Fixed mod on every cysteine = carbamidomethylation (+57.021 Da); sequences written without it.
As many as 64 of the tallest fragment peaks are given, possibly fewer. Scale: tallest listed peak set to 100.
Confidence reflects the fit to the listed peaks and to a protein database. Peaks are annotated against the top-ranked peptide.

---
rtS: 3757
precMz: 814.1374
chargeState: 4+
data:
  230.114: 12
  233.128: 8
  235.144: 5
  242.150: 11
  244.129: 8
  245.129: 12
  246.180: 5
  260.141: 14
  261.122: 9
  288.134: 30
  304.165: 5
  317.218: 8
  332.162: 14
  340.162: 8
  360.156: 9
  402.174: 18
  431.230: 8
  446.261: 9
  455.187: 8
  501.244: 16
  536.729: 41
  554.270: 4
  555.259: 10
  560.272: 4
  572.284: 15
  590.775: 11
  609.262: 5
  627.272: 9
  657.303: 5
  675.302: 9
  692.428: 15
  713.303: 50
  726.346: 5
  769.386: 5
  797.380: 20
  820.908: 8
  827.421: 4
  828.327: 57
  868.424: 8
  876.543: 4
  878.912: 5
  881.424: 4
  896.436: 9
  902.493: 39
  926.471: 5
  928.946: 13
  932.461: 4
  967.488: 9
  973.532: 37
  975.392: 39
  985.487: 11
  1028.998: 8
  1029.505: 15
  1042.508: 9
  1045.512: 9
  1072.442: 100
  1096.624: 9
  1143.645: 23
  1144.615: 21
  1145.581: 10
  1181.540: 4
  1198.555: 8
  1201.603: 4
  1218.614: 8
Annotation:
ion	m/z
y6	713.303
y7 +D	828.327
y8 +F	975.392
y9 +P	1072.442
y9^2	536.729
b3 +APY	332.162
b4 +V	431.230
b5 +E	560.272
b6 +D	675.302
b9 +VRD	1045.512
b11 +VG	1201.603
b16-H2O^2	881.424
a3	304.165
internal-PFD	360.156
Shortlist:
1. APYVEDVRDVGKYDATVFGVPFDGGCTYR: high, 90%
Modified residues: only the fixed ones; Calculated monoisotopic mass: 3252.5186 Da; Precursor error: +0.6 ppm; Matched intensity: 39%; Protein: Agmatinase (PHATRDRAFT_40880, B7GCN5); Species: Phaeodactylum tricornutum

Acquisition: The origin of the sample is Phaeodactylum tricornutum. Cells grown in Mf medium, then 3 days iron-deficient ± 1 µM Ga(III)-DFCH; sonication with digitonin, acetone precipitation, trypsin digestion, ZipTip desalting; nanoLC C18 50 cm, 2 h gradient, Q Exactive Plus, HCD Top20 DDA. Digestion protease: trypsin. Analysis was carried out on Q Exactive Plus.